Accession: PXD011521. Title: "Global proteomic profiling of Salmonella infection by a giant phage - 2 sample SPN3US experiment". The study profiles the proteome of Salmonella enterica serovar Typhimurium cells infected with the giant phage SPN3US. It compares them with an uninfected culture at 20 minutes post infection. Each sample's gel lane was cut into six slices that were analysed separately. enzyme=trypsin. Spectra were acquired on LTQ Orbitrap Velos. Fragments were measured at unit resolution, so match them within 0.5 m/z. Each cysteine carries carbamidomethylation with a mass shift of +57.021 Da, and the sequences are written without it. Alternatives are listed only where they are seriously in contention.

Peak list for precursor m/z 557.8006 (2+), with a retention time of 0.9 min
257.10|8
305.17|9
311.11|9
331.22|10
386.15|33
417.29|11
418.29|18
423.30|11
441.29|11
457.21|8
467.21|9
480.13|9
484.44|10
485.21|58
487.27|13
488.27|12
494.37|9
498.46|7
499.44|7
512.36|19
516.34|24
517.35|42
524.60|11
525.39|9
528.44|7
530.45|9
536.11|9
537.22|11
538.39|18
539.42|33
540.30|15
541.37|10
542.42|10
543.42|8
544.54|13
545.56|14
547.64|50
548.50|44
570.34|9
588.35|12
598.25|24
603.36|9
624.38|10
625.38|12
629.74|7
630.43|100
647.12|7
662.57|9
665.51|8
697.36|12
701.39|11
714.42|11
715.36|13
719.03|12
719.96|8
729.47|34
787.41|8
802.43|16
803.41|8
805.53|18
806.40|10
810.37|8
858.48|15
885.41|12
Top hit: (+26.02)-DDEVIVLTGK, fairly high, 85%
Mods: an acetaldehyde adduct on the N-terminus | Precursor error: -4.6 ppm | Cleavages seen: 7 of 9 | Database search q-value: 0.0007 | Order not shown by the fragments: T8-K10
Peak annotations: 257.10 [b2]; 305.17 [y3]; 386.15 [b3]; 418.29 [y4]; 457.21 [a4]; 467.21 [b4-H2O]; 485.21 [b4]; 487.27 [y9(2+)]; 499.44 [y5-H2O]; 517.35 [y5]; 598.25 [b5]; 630.43 [y6]; 697.36 [b6]; 729.47 [y7]; 810.37 [b7]; 858.48 [y8]